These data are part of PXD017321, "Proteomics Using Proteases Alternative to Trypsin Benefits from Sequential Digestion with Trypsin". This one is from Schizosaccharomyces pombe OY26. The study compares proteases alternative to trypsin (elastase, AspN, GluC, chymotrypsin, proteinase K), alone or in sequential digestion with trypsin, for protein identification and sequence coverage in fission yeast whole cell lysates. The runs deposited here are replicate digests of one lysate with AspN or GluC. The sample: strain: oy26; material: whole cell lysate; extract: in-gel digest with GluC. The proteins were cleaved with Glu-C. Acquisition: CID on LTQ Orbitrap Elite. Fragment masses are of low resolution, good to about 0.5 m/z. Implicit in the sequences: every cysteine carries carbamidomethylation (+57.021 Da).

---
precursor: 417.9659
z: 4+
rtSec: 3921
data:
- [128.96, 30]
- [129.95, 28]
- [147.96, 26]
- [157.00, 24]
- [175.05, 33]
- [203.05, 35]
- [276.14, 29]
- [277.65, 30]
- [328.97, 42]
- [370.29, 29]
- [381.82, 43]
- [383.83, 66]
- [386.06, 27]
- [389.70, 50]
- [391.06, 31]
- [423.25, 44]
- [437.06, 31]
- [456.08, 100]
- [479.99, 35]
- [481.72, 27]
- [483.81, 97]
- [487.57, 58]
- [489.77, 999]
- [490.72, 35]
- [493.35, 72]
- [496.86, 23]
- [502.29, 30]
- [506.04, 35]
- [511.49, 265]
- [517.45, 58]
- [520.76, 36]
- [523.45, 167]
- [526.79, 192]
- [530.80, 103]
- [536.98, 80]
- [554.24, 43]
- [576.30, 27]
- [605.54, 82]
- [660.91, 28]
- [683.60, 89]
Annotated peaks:
* 147.96 = y1+
* 175.05 = a2+
* 203.05 = b2+
* 456.08 = y11+++
* 483.81 = y12-H2O+++
* 489.77 = y12+++
* 523.45 = y13+++
* 554.24 = y4+
* 605.54 = y9++
* 683.60 = y11++
Best candidate: TTTGVHNLYKMFKE, probability 99%
Mods: none
Molecular formula: C75H117N19O22S
Calculated monoisotopic mass: 1667.8341 Da
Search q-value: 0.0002
Precursor neutral mass: 1667.834 Da